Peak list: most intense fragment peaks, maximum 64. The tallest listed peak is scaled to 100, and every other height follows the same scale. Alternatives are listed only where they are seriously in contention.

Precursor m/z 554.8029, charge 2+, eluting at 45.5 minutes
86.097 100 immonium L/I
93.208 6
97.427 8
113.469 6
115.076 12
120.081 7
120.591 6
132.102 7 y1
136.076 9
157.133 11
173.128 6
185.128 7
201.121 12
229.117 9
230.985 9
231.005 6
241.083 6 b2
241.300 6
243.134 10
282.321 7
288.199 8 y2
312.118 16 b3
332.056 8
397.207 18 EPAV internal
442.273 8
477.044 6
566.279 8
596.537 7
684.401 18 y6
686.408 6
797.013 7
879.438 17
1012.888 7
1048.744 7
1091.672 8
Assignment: (pyro)-QEALEPAVRL
Assignment confidence: 99%
Formula: C49H81N13O16
Backbone bonds with an ion: 5 of 9
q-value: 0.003
Protein match: Exosome complex component MTR3 (EXOSC6, Q5RKV6)
Protein's organism: Homo sapiens
Precursor neutral mass: 1107.591 Da

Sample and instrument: The sample derives from Homo sapiens. Experimental condition: material: kidney tumour tissue; clinical group: renal cell carcinoma; extract: HLA class I immunopeptides (W6/32 immunoprecipitation); fraction: 4. There was no protease digestion in this experiment. Mass spectrometer: Q Exactive HF.